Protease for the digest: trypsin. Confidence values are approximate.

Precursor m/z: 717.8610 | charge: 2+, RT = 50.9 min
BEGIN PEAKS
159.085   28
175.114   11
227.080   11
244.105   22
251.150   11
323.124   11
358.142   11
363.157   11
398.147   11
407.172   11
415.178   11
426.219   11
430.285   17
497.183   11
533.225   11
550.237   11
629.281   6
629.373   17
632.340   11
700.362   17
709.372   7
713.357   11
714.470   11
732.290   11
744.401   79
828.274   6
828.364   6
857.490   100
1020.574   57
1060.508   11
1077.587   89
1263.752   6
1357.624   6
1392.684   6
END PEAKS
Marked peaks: y_1 +R at 175.114, y_4 +AAL at 430.285, y_6 +QA at 629.373, y_7 +D at 744.401, y_8 +L at 857.490, y_9 +Y at 1020.574, y_10 +G at 1077.587, y_11++ +W at 632.340, b_3 +GNW at 358.142, b_4 +G at 415.178, y_10-NH3 at 1060.508, b_4-NH3 at 398.147, precursor-NH3++ at 709.372, internal-WGY at 407.172
Hits:
#1 GNWGYLDQAAALR (prob. 99%)
PTMs: none | Calculated monoisotopic mass: 1433.7052 Da | Matched intensity: 66% | Backbone bonds with an ion: 8 of 12 | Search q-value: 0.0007 | Stretches of unproven order: G1-N2, Q8-A9, A10-L12